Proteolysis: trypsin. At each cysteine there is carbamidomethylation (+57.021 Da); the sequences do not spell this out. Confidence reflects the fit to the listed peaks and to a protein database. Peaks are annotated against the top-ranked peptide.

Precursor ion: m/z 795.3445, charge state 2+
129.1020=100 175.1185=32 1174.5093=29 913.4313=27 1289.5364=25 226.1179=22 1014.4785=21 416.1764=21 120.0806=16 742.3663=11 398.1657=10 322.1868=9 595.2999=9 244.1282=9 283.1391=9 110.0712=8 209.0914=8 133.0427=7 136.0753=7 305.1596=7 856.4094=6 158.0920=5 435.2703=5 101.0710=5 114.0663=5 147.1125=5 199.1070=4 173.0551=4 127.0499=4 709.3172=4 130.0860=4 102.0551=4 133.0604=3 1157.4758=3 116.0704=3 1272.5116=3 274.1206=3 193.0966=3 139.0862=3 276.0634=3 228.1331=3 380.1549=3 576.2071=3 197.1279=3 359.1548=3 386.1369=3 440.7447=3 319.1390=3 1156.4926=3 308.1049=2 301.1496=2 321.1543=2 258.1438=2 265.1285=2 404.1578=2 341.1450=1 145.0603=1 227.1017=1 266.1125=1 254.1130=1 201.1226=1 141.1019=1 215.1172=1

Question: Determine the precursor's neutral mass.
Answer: 1588.674 Da, calculated as (m/z − 1.00728) × 2.

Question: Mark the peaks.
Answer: {"120.0806": "immonium F", "133.0427": "immonium C(cam)", "145.0603": "a2", "158.0920": "y1-17", "173.0551": "b2", "175.1185": "y1", "244.1282": "internal DK", "274.1206": "internal CL", "276.0634": "internal DC", "283.1391": "b3-18", "301.1496": "b3", "305.1596": "y2-17", "308.1049": "internal FC", "319.1390": "internal GNF", "322.1868": "y2", "359.1548": "internal DKD", "398.1657": "b4-18", "404.1578": "internal KDC", "416.1764": "b4", "435.2703": "y3", "576.2071": "b5", "595.2999": "y4", "709.3172": "y11^2+", "742.3663": "y5", "856.4094": "y6", "913.4313": "y7", "1014.4785": "y8", "1156.4926": "y9-18", "1157.4758": "y9-17", "1174.5093": "y9", "1272.5116": "y10-17", "1289.5364": "y10"}

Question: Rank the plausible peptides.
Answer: GDKDCTGNFCLFR 0.99

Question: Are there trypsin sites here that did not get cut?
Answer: 1 missed, following K3.

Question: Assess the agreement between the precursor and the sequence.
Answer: Against the calculated m/z of 795.3454, the error is -1.1 ppm.

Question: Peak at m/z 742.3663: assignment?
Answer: The peak at m/z 742.3663 is the ion y5, which here means the last 5 residues (FCLFR), charge 1+.

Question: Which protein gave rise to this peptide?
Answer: Serotransferrin (Tf, P12346), residues 630 to 642; it is shared, with other genes numbering 1.